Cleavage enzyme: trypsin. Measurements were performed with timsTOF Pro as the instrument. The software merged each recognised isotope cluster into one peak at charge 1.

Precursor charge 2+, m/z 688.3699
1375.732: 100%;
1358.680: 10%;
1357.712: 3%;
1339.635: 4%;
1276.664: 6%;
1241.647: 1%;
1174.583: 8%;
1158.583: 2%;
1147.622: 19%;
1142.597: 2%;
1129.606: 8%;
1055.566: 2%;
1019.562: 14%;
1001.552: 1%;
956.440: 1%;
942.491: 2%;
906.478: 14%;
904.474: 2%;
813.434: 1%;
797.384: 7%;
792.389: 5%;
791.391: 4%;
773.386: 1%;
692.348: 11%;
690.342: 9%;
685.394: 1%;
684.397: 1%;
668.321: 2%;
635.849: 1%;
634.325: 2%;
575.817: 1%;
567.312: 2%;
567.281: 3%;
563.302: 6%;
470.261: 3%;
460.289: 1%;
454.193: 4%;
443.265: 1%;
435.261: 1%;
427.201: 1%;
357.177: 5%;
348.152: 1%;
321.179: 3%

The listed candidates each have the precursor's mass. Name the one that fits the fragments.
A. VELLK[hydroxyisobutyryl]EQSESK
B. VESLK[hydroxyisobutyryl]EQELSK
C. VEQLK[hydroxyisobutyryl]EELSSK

(C)

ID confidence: good
Fragment annotation:
precursor: 1375.732
y9: 1147.622
y8: 1019.562
y7: 906.478
y6: 692.348
y9-H2O: 1129.606
y10: 1276.664
y5: 563.302
b3: 357.177
b4: 470.261
y3: 321.179
b9: 1142.597
b8: 1055.566
b7: 942.491
b5: 684.397
b6: 813.434
y8-H2O: 1001.552